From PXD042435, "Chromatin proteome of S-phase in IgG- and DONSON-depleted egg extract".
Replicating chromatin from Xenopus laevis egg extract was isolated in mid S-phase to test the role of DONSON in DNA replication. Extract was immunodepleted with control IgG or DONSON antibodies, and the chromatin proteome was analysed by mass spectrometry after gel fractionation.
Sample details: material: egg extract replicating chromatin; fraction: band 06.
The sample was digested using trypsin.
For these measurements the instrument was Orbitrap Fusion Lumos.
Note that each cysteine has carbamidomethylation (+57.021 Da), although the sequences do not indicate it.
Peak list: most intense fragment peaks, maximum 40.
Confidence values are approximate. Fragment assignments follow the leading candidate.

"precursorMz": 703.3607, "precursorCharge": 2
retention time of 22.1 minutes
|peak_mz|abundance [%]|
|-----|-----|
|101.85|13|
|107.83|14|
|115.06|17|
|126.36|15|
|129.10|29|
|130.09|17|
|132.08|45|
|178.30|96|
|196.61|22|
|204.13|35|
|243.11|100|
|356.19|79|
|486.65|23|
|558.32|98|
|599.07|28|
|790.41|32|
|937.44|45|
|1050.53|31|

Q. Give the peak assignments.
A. 204.13: y2 +GK; 558.32: y6; 790.41: y8 +MT; 937.44: y9 +M[Oxidation]; 1050.53: y10 +L; 243.11: b2 +NQ; 356.19: b3 +L; 129.10: y1-H2O; 130.09: y1-NH3

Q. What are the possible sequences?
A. NQLLM[Oxidation]MTPGSIGK - highly likely

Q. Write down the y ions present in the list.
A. y2, y6, y8, y9 and y10.